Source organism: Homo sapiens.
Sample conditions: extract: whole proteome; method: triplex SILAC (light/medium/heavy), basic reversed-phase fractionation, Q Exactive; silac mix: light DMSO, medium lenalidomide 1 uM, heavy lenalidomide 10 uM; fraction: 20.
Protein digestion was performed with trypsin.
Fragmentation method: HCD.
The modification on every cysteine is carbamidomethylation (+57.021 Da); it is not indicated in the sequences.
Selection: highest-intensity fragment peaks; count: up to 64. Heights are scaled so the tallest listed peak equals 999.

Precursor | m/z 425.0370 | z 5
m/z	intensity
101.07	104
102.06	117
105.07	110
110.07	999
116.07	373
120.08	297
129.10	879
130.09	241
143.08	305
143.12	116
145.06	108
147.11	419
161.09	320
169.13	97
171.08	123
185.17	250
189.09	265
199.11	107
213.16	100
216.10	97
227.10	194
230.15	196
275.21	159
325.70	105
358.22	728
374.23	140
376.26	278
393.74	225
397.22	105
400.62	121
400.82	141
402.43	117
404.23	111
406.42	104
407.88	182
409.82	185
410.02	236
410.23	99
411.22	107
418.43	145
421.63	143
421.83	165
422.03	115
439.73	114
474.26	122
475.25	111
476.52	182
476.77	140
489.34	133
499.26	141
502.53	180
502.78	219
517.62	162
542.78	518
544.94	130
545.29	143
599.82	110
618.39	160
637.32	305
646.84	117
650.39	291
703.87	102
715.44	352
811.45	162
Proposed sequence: NSQKIDRLDGAHAPELTKK
Conf.: confident
Modifications: none | Chemical formula: C90H153N29O30 | Precursor mass error: +7.0 ppm | Intensity explained: 43% | Backbone bonds with an ion: 9 of 18 | Source protein: Glutaredoxin-3 (GLRX3, O76003) | Residues: 93-111 | Observed mass: 2120.149 Da
Peak annotations:
101.07	104	imm(Q)
102.06	117	imm(E)
105.07	110	?
110.07	999	imm(H)
116.07	373	?
120.08	297	?
129.10	879	y1-H2O
130.09	241	y1-NH3
143.08	305	?
143.12	116	?
145.06	108	?
147.11	419	y1
161.09	320	?
169.13	97	?
171.08	123	?
185.17	250	?
189.09	265	?
199.11	107	?
213.16	100	?
216.10	97	?
227.10	194	?
230.15	196	?
275.21	159	y2
325.70	105	?
358.22	728	y6²⁺
374.23	140	?
376.26	278	y3
393.74	225	y7²⁺
397.22	105	?
400.62	121	?
400.82	141	?
402.43	117	?
404.23	111	?
406.42	104	?
407.88	182	?
409.82	185	?
410.02	236	?
410.23	99	?
411.22	107	?
418.43	145	?
421.63	143	precursor-NH3⁵⁺
421.83	165	precursor-NH3⁵⁺+i
422.03	115	precursor-NH3⁵⁺+2i
439.73	114	?
474.26	122	?
475.25	111	?
476.52	182	?
476.77	140	?
489.34	133	y4
499.26	141	?
502.53	180	?
502.78	219	?
517.62	162	y14³⁺
542.78	518	?
544.94	130	b15³⁺
545.29	143	?
599.82	110	b11²⁺
618.39	160	y5
637.32	305	?
646.84	117	?
650.39	291	?
703.87	102	b13²⁺
715.44	352	y6
811.45	162	?